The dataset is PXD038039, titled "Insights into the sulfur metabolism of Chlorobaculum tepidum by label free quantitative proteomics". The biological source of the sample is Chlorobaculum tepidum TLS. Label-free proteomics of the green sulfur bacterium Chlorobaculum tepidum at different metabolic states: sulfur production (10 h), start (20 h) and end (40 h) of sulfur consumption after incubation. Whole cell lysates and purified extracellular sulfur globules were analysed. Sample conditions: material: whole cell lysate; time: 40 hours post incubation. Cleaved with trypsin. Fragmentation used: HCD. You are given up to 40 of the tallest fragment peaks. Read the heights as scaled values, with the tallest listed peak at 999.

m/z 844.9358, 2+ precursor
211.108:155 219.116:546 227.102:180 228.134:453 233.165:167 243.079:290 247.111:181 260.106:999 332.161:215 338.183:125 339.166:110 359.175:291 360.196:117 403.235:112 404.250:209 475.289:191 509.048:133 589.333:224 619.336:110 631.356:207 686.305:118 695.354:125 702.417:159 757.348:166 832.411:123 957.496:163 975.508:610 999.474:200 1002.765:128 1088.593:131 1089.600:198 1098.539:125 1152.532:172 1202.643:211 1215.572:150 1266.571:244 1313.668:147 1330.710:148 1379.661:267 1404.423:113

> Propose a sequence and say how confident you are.
#1 MQVQNIEGSLNASGLK | 99%

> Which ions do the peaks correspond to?
228.13 int. QV
243.08 b2-NH3
260.11 b2
359.18 b3
404.25 y4
475.29 y5
589.33 y6
702.42 y7
957.50 y10-H2O
975.51 y10
1088.59 y11
1202.64 y12
1313.67 y13-NH3
1330.71 y13

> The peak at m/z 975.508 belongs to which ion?
The signal at m/z 975.508 corresponds to y10, namely the last 10 residues (EGSLNASGLK), charge 1+.

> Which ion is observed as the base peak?
That peak, m/z 260.106, is b2: the first 2 residues (MQ), charge 1+.